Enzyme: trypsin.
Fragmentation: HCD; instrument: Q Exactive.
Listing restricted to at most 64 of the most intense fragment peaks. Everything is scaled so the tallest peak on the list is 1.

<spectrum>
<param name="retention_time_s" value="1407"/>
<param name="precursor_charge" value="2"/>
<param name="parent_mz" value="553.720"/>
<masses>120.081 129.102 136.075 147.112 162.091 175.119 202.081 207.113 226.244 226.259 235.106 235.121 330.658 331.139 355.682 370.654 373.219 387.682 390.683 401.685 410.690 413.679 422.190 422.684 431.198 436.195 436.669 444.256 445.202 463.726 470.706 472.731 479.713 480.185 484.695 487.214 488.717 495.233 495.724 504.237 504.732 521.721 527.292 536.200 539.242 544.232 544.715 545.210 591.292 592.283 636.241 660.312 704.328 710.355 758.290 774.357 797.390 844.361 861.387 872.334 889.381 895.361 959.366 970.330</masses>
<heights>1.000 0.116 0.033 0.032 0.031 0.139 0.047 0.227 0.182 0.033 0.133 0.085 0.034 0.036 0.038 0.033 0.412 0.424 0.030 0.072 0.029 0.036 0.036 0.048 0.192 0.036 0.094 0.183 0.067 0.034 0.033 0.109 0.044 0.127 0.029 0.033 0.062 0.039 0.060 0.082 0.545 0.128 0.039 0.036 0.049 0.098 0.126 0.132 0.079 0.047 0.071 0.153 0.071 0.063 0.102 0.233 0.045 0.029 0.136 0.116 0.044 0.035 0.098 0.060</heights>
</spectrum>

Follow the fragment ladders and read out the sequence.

Since the precursor at m/z 553.720 has charge 2+, its neutral mass is 1105.425 Da.

y ions in order from the C-terminus, measured from water plus a proton (19.018):
y1 175.119: +156.101 = R
y3 373.219: +198.100 = perhaps P + T (order unknown)
y4 444.256: +71.037 = A
y5 591.292: +147.036 = M(+15.99)
y6 758.290: +166.998 = S(+79.97)
y7 872.334: +114.044 = N
y8 959.366: +87.032 = S
From: last y ion; to: whole peptide (MH+); difference: 147.07 = F

Putting the steps together: FSNS(+79.97)M(+15.99)A{198.100}R. This is not a full sequence.

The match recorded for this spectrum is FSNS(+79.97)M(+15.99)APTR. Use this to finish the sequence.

PT accounts for the 198.100 gap (calc. 198.100).
Calculated mass 1105.426 Da; observed 1105.425 Da.

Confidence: confident
Explained peaks:
- 120.08: imm(F)
- 175.12: y1
- 202.08: internal SN
- 207.11: a2
- 235.11: b2
- 330.66: y6-H3PO4(2+)
- 331.14: b3-H2O
- 373.22: y3
- 387.68: y7-H3PO4(2+)
- 431.20: y8-H3PO4(2+)
- 436.67: y7(2+)
- 444.26: y4
- 480.19: y8(2+)
- 504.73: parent-H3PO4(2+)
- 521.72: parent-CH4SO(2+)
- 527.29: y5-CH4SO
- 544.72: parent-H2O(2+)
- 545.21: parent-NH3(2+)
- 591.29: y5
- 636.24: b6-H3PO4
- 660.31: y6-H3PO4
- 758.29: y6
- 774.36: y7-H3PO4
- 861.39: y8-H3PO4
- 872.33: y7
- 895.36: y8-CH4SO
- 959.37: y8